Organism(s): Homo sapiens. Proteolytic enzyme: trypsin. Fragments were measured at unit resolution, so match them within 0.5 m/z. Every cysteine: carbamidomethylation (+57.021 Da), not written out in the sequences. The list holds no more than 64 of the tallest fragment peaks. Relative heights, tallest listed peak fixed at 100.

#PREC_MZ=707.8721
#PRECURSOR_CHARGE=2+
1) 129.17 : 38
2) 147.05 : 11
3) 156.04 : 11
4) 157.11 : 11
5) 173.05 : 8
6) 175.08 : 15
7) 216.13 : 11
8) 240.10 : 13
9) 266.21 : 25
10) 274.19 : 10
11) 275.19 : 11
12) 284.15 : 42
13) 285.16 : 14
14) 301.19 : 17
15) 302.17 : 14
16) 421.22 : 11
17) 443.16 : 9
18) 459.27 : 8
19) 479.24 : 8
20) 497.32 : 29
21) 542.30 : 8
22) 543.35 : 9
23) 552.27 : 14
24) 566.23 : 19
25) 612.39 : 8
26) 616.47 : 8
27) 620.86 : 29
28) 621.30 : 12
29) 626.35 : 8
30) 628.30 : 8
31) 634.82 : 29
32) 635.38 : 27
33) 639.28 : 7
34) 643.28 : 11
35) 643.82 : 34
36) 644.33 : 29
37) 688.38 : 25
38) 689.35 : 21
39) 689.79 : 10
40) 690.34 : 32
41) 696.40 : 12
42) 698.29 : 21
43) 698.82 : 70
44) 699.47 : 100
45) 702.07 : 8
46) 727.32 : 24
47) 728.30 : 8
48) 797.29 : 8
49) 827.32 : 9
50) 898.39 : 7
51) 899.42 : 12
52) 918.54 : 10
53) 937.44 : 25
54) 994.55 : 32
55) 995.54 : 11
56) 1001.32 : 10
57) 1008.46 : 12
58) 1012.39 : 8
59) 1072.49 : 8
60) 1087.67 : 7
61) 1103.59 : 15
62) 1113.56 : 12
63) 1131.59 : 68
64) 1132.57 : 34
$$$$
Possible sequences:
1) RQPDMVPLGHHK	confident, 99%
Mods: none
Elemental formula: C61H99N21O16S
Error: -0.2 ppm
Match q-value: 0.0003
From protein: Polyunsaturated fatty acid lipoxygenase ALOX12 (ALOX12, P18054)
Labelled peaks: 129.17 = a1 | 147.05 = y1 | 266.21 = y2-H2O | 284.15 = y2 | 285.16 = b2 | 421.22 = y3 | 479.24 = b4-H2O | 497.32 = b4 | 566.23 = b10++ or y10++ | 628.30 = b5 | 634.82 = b11++ | 688.38 = y6 | 698.82 = parent-H2O++ | 727.32 = b6 | 728.30 = b6 iso1 | 918.54 = y8 | 937.44 = b8 | 994.55 = b9 | 995.54 = b9 iso1 | 1103.59 = a10 | 1113.56 = b10-H2O or y10-NH3 | 1131.59 = b10 | 1132.57 = b10 iso1